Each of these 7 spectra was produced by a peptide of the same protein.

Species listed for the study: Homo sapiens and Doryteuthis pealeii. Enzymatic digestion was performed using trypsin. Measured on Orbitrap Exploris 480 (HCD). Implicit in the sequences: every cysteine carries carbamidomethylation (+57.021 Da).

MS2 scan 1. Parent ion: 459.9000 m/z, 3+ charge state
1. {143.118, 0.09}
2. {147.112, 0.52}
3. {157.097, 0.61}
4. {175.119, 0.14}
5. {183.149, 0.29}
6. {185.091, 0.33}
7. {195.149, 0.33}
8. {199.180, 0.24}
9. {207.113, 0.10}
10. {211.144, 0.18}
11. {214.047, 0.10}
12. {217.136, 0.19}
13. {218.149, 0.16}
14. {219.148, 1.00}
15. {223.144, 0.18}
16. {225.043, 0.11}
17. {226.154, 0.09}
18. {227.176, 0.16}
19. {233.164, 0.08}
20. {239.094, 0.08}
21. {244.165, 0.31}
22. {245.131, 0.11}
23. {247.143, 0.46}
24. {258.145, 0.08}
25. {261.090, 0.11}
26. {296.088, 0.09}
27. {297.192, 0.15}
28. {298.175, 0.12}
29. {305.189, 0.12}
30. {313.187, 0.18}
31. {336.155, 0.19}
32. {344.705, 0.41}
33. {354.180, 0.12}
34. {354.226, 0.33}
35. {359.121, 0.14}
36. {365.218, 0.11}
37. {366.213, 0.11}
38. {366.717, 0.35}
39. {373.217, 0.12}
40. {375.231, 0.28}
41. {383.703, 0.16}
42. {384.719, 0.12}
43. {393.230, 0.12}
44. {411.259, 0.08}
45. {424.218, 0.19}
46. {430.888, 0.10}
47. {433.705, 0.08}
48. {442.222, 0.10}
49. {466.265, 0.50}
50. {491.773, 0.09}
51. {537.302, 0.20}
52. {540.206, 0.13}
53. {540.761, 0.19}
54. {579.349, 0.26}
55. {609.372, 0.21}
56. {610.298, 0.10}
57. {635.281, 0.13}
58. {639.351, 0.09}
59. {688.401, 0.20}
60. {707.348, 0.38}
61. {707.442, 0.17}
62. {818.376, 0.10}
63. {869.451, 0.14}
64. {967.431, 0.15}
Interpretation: SPIIMEPAKS[Phospho]PK
Estimated confidence: confident
Peak annotations: 157.10 -> a2 | 147.11 -> y1 | 707.35 -> y6 | 185.09 -> b2 | 244.17 -> y2 | 609.37 -> y6-H3PO4 | 540.76 -> y9^2 | 313.19 -> y3-H3PO4 | 967.43 -> y8 | 297.19 -> internal-PAK | 869.45 -> y8-H3PO4 | 298.18 -> b3 | 354.18 -> y6^2 | 305.19 -> y6-H3PO4^2 | 430.89 -> y11^3 | 610.30 -> y5 | 818.38 -> y7-H2O | 226.15 -> y2-H2O | 491.77 -> y9-H3PO4^2 | 411.26 -> b4

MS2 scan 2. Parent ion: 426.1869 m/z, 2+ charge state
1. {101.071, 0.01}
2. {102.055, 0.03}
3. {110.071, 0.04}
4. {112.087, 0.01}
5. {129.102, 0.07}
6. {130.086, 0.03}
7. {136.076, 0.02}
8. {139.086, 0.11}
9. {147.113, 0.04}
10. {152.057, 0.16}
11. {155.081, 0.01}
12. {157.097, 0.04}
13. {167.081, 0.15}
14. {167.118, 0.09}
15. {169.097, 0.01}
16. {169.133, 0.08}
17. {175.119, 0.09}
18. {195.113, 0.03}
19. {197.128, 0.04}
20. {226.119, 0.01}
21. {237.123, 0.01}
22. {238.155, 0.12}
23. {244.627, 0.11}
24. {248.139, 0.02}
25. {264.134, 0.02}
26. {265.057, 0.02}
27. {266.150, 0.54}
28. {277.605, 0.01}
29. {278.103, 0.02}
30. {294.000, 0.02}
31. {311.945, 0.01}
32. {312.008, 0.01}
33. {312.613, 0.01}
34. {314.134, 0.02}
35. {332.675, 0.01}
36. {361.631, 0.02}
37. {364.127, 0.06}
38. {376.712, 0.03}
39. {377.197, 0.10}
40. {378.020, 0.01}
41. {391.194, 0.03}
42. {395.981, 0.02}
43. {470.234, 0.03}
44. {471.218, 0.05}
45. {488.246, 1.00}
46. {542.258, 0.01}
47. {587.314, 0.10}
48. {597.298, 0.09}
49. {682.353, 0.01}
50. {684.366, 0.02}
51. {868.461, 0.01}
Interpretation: S[Phospho]PVPSER
Estimated confidence: confident
Peak annotations: 488.25 -> y4 | 266.15 -> b3-H3PO4 | 167.08 -> b2-H3PO4 | 244.63 -> y4^2 | 377.20 -> precursor-H3PO4^2 | 587.31 -> y5 | 175.12 -> y1 | 169.13 -> internal-PV-CO | 364.13 -> b3 | 471.22 -> y4-NH3 | 197.13 -> internal-PV | 470.23 -> y4-H2O | 391.19 -> y3 | 102.06 -> imm(E) | 684.37 -> y6 | 314.13 -> internal-PSE | 265.06 -> b2 | 112.09 -> imm(R-NH3)

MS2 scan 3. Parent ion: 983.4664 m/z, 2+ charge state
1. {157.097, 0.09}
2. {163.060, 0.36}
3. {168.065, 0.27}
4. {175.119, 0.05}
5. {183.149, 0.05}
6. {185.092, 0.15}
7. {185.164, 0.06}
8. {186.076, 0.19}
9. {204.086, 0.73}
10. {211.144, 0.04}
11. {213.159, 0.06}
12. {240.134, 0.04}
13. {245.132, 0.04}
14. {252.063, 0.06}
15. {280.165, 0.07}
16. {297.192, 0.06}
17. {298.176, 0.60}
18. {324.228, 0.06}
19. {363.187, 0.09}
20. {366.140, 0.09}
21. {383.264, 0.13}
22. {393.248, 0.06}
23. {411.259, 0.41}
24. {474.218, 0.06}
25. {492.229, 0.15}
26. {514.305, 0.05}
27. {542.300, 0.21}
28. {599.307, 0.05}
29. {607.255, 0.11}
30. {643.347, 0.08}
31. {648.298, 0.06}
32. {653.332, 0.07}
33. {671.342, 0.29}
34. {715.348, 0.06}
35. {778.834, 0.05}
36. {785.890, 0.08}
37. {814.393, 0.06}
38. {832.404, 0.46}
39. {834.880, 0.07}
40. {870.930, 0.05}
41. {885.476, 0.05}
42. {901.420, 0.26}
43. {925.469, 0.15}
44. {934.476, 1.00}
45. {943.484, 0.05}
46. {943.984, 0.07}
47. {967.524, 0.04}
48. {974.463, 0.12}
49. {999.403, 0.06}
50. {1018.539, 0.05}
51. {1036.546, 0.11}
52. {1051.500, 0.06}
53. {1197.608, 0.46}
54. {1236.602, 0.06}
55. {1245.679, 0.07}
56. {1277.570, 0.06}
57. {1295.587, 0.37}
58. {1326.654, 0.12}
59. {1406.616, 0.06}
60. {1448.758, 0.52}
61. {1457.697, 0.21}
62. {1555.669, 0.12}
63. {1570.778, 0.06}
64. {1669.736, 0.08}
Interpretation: SPIIMEPAKS[Phospho]PKDESEK
Estimated confidence: confident
Peak annotations: 934.48 -> precursor-H3PO4^2 | 298.18 -> b3 | 832.40 -> y7 | 1197.61 -> y11-H3PO4 | 411.26 -> b4 | 1295.59 -> y11 | 671.34 -> b6 | 901.42 -> y8-H3PO4 | 542.30 -> b5 | 492.23 -> y4 | 185.09 -> b2 | 383.26 -> a4 | 974.46 -> precursor-H2O^2 | 1555.67 -> y13 | 1326.65 -> y12-H3PO4 | 1036.55 -> b10-H3PO4 | 607.26 -> y5 | 363.19 -> y3 | 157.10 -> a2 | 643.35 -> a6 | 785.89 -> y14-H3PO4^2 | 280.17 -> b3-H2O | 653.33 -> b6-H2O | 834.88 -> y14^2 | 999.40 -> y8 | 1277.57 -> y11-H2O | 1570.78 -> y14-H3PO4 | 324.23 -> internal-PII | 297.19 -> internal-PAK | 1406.62 -> y12-H2O | 393.25 -> b4-H2O | 814.39 -> y7-H2O | 648.30 -> y11^2 | 474.22 -> y4-H2O | 183.15 -> internal-PI-CO | 514.31 -> a5 | 599.31 -> y11-H3PO4^2 | 211.14 -> internal-PI | 245.13 -> internal-IM | 967.52 -> b9

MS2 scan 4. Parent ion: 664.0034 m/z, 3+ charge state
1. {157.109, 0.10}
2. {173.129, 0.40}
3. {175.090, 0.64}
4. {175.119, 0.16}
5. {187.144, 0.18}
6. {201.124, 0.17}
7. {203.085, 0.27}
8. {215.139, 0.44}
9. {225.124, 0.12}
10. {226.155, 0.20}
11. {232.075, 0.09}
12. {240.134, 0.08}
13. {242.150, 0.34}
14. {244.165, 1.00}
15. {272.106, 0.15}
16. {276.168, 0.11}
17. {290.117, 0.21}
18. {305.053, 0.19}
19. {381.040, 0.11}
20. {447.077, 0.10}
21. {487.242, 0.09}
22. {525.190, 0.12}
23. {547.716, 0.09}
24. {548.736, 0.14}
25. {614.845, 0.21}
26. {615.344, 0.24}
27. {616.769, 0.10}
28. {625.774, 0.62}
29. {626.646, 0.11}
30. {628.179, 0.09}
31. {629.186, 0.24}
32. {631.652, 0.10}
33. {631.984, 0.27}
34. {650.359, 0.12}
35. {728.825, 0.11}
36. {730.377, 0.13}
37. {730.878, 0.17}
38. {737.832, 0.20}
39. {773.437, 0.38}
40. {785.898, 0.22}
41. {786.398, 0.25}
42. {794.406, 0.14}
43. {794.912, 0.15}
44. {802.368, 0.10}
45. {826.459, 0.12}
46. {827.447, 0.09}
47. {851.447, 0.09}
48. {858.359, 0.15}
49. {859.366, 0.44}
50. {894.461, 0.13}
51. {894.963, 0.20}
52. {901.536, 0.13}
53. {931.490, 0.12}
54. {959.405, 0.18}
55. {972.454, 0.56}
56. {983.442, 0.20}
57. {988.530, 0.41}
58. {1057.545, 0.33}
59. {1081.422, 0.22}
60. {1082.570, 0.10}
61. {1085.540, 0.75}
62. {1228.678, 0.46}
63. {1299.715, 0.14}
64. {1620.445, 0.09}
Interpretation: AMSLQCAPTEKPLSDTIK
Estimated confidence: confident
Peak annotations: 175.09 -> a2 | 1228.68 -> y11 | 773.44 -> y7 | 203.09 -> b2 | 786.40 -> y14-NH3^2+i | 615.34 -> y11^2+i | 785.90 -> y14-NH3^2 | 614.85 -> y11^2 | 290.12 -> b3 | 894.96 -> y16^2+i | 730.88 -> y13^2+i | 794.91 -> y14^2+i | 272.11 -> b3-H2O | 1299.72 -> y12 | 794.41 -> y14^2 | 730.38 -> y13^2 | 901.54 -> y8 | 894.46 -> y16^2 | 650.36 -> y12^2

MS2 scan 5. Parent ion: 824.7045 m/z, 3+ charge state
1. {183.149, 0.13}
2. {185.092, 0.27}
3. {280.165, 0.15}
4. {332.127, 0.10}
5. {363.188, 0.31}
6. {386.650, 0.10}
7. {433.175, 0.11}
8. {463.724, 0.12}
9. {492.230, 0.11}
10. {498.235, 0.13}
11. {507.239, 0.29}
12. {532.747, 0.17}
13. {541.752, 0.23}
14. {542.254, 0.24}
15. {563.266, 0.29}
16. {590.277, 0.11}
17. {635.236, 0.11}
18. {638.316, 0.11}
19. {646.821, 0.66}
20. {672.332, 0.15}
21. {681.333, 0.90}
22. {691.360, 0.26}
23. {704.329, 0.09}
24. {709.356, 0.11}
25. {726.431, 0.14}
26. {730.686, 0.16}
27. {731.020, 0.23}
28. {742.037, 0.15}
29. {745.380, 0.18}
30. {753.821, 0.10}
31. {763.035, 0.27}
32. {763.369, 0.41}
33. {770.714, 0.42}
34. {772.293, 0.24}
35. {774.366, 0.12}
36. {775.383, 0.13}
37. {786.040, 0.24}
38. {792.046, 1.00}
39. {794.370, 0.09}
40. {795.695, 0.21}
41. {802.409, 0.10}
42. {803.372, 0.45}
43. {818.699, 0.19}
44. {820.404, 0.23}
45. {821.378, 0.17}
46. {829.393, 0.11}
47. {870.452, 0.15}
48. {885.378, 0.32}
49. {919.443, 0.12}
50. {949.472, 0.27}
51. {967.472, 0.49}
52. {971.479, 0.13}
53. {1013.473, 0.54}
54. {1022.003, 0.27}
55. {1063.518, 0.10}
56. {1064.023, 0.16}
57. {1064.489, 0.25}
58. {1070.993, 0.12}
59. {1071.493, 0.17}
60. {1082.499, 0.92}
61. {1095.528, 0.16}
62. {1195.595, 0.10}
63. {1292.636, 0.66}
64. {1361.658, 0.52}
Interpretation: SPM[Oxidation]TSDHIKS[Phospho]PIDFEKAESEK
Estimated confidence: confident
Peak annotations: 792.05 -> precursor-H3PO4^3 | 1082.50 -> y9 | 681.33 -> y12-H3PO4^2 | 646.82 -> y11^2 | 1292.64 -> y11 | 1013.47 -> b9 | 1361.66 -> y12-H3PO4 | 967.47 -> y8 | 803.37 -> y7-NH3 | 885.38 -> b8 | 363.19 -> y3 | 507.24 -> b9^2 | 563.27 -> y5 | 185.09 -> b2 | 1022.00 -> y18-H3PO4^2 | 949.47 -> b9-CH4SO | 691.36 -> y6 | 1064.49 -> y9-H2O | 542.25 -> y9^2+i | 772.29 -> b7 | 541.75 -> y9^2 | 820.40 -> y7 | 795.70 -> y20^3 | 818.70 -> precursor-H2O^3 | 745.38 -> y13-H3PO4^2 | 1071.49 -> y18^2+i | 532.75 -> y9-H2O^2 | 821.38 -> b8-CH4SO | 1095.53 -> y19-H3PO4^2 | 870.45 -> y15-H3PO4^2 | 498.24 -> b9-H2O^2 | 971.48 -> y17-H3PO4^2 | 1070.99 -> y18^2 | 919.44 -> y15^2 | 433.18 -> b4 | 492.23 -> y4 | 590.28 -> b11-H3PO4^2 | 635.24 -> b6 | 386.65 -> b7^2 | 332.13 -> b3 | 794.37 -> y13^2 | 704.33 -> b13-H3PO4^2

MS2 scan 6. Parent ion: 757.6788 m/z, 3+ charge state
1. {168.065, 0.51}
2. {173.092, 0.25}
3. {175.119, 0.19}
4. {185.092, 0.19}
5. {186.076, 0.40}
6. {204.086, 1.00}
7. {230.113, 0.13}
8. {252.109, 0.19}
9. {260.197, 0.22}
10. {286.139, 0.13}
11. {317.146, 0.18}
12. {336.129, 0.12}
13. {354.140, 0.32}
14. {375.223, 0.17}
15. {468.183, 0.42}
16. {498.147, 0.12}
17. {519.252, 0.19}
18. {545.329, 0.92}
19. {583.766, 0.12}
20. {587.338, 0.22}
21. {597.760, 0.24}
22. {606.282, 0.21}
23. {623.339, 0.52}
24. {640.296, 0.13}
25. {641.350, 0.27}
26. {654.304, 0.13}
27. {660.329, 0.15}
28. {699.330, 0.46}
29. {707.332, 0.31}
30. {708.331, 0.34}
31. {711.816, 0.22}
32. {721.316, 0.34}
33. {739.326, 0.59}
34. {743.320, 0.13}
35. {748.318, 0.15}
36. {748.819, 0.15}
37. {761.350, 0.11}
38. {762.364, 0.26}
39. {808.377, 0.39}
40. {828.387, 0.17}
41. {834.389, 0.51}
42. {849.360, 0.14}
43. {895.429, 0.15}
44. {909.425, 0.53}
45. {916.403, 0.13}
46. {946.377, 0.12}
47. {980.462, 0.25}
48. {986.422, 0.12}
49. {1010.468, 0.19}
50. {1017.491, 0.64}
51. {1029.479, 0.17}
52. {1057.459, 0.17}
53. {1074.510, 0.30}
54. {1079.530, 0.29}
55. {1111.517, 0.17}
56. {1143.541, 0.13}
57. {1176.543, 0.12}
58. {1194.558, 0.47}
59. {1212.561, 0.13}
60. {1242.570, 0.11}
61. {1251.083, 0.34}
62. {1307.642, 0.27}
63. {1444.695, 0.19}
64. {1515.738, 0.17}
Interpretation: TAGSPGSSDEGITTTTTTSSQER
Estimated confidence: confident
Peak annotations: 909.43 -> y8 | 1194.56 -> y11-H2O | 808.38 -> y7 | 707.33 -> y6 | 1307.64 -> y12-H2O | 173.09 -> b2 | 606.28 -> y5 | 175.12 -> y1 | 1010.47 -> y9 | 519.25 -> y4 | 317.15 -> b4 | 1111.52 -> y10 | 1212.56 -> y11 | 230.11 -> b3 | 946.38 -> b11

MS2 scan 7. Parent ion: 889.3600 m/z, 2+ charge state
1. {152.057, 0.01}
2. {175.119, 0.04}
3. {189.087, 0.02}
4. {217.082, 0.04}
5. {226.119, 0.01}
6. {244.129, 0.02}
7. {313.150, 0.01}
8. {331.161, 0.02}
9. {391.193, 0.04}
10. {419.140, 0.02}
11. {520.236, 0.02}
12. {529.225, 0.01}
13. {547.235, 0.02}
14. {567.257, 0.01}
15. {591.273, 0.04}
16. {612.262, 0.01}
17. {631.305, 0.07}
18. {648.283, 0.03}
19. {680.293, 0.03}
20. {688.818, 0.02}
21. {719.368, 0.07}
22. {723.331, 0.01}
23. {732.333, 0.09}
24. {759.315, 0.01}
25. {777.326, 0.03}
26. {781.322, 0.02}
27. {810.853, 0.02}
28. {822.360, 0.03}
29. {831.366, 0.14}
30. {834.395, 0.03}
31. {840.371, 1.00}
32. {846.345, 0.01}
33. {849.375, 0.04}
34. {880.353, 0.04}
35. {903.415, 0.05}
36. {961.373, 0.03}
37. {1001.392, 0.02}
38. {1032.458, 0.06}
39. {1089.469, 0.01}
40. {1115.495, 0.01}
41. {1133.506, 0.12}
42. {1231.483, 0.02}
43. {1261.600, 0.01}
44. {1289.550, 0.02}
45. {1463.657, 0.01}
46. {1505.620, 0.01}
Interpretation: SESDKTES[Phospho]DKAESER
Estimated confidence: confident
Peak annotations: 840.37 -> precursor-H3PO4^2 | 1133.51 -> y10-H3PO4 | 732.33 -> y13-H3PO4^2 | 719.37 -> y6 | 631.31 -> y11-H3PO4^2 | 1032.46 -> y9-H3PO4 | 903.42 -> y8-H3PO4 | 175.12 -> y1 | 217.08 -> b2 | 591.27 -> y5 | 391.19 -> y3 | 880.35 -> precursor-H2O^2 | 648.28 -> b6 | 834.40 -> y7 | 777.33 -> b7 | 680.29 -> y11^2 | 961.37 -> b9-H3PO4 | 419.14 -> b4 | 520.24 -> y4 | 547.24 -> b5 | 781.32 -> y13^2 | 688.82 -> y12-H3PO4^2 | 1231.48 -> y10 | 331.16 -> internal-SDK | 189.09 -> a2 | 244.13 -> internal-DK | 1001.39 -> y8 | 1289.55 -> b12-H3PO4 | 1089.47 -> b10-H3PO4 | 1261.60 -> y11-H3PO4 | 313.15 -> internal-SDK-H2O | 846.35 -> b8-H3PO4 | 759.32 -> b7-H2O | 1463.66 -> y13-H3PO4 | 567.26 -> y10-H3PO4^2 | 1505.62 -> b14-H3PO4 | 529.23 -> b5-H2O

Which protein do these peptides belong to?
Neurofilament protein (NF220, Q25388, Doryteuthis pealeii).

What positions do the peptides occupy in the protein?
SESDKTESDKAESER (596-610), AMSLQCAPTEKPLSDTIK (671-688), SPVPSER (751-757), SPIIMEPAKSPK (803-814), SPIIMEPAKSPKDESEK (803-819), SPMTSDHIKSPIDFEKAESEK (888-908), TAGSPGSSDEGITTTTTTSSQER (1164-1186).

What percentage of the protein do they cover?
Residue count: 101 covered of 1200 total (8%).